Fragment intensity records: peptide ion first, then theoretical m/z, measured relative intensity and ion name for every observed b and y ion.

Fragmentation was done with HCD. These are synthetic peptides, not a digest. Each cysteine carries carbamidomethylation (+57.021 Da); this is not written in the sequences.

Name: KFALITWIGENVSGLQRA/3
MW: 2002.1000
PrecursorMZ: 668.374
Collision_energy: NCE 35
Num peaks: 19
244.153 20 y4(2+)
246.156 64 y2
276.171 26 b2
347.208 27 b3
374.215 70 y3
460.292 123 b4
487.297 66 b8(2+)
487.299 66 y4
544.320 347 y5
573.376 152 b5
631.352 999 y6
674.424 119 b6
730.421 140 y7
815.454 83 b15(2+)
844.464 158 y8
860.503 263 b7
973.587 99 b8
1030.528 226 y10
1159.651 50 b10

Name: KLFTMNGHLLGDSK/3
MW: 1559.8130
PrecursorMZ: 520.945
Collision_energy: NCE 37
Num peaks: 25
147.113 299 y1
234.145 999 y2
242.186 83 b2
349.172 59 y3
385.214 28 y7(2+)
389.255 38 b3
406.193 252 y4
413.725 14 y8(2+)
465.237 140 b8(2+)
470.746 56 y9(2+)
490.302 18 b4
519.277 335 y5
521.779 36 b9(2+)
586.790 74 y11(2+)
621.343 19 b5
632.361 271 y6
664.345 19 b12(2+)
769.420 100 y7
792.407 86 b7
826.442 126 y8
929.466 50 b8
940.485 148 y9
1071.525 85 y10
1172.573 58 y11
1319.641 9 y12

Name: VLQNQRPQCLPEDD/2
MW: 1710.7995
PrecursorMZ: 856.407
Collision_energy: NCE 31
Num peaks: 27
134.045 38 y1
213.160 93 b2
249.072 43 y2
341.218 59 b3
378.114 59 y3
455.261 18 b4
475.167 999 y4
482.770 14 b8(2+)
562.785 79 b9(2+)
583.320 27 b5
588.251 87 y5
619.327 15 b10(2+)
629.280 17 y10(2+)
667.854 6 b11(2+)
739.421 190 b6
748.282 9 y6
750.331 5 y12(2+)
836.474 7 b7
964.532 92 b8
973.393 40 y8
1124.563 160 b9
1129.494 76 y9
1237.647 635 b10
1257.553 67 y10
1371.596 120 y11
1463.742 15 b12
1499.654 37 y12

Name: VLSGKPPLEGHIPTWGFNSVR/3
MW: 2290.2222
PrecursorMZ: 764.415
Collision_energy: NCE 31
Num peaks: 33
159.092 19 imm W
175.119 70 y1
213.160 154 b2
274.187 12 y2
300.192 34 b3
357.213 10 b4
475.262 9 y4
485.308 40 b5
489.785 8 b10(2+)
532.270 100 y9(2+)
558.314 296 b11(2+)
582.361 16 b6
588.812 24 y10(2+)
614.856 60 b12(2+)
622.331 23 y5
679.352 101 y6
855.442 37 y15(2+)
865.432 87 y7
903.968 411 y16(2+)
921.540 25 b9
966.479 68 y8
978.562 141 b10
996.526 15 y18(2+)
1040.042 62 y19(2+)
1063.532 999 y9
1096.584 13 y20(2+)
1115.621 52 b11
1176.616 56 y10
1228.705 33 b12
1313.675 10 y11
1370.696 20 y12
1499.739 12 y13
1709.876 9 y15

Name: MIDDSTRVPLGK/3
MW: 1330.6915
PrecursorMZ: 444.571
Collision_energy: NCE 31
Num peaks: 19
147.113 146 y1
204.134 411 y2
245.132 68 b2
317.218 43 y3
360.159 9 b3
385.748 10 y7(2+)
410.187 6 b7(2+)
414.271 234 y4
429.264 211 y8(2+)
486.777 239 y9(2+)
513.340 40 y5
544.291 999 y10(2+)
600.833 518 y11(2+)
669.441 31 y6
770.488 56 y7
857.520 95 y8
918.435 6 b8
972.547 102 y9
1087.574 125 y10

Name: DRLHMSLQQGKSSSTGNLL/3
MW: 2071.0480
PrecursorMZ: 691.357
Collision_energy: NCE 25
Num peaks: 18
132.102 17 y1
245.186 23 y2
327.163 5 b5(2+)
370.679 7 b6(2+)
427.221 10 b7(2+)
491.250 26 b8(2+)
522.278 12 b4
555.280 21 b9(2+)
691.354 999 b12(2+)
691.362 999 y7
740.351 6 b6
828.910 10 b15(2+)
853.435 12 b7
857.420 19 b16(2+)
914.442 129 b17(2+)
963.511 9 y10
970.984 24 b18(2+)
1091.569 7 y11

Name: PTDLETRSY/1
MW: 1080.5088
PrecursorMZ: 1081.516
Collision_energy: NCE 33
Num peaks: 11
314.135 215 b3
425.214 45 y3
427.219 93 b4
526.262 604 y4
556.261 147 b5
655.305 62 y5
657.309 71 b6
768.389 999 y6
813.410 186 b7
883.416 141 y7
900.442 102 b8

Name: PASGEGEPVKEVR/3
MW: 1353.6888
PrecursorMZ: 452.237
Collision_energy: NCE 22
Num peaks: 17
169.097 254 b2
175.119 22 y1
256.129 50 b3
266.166 17 y4(2+)
274.187 153 y2
364.227 272 y6(2+)
442.193 28 b5
457.259 122 y8(2+)
499.215 23 b6
541.262 185 b11(2+)
550.291 99 y10(2+)
590.796 263 b12(2+)
593.807 999 y11(2+)
628.257 73 b7
629.325 543 y12(2+)
727.446 69 y6
824.378 17 b9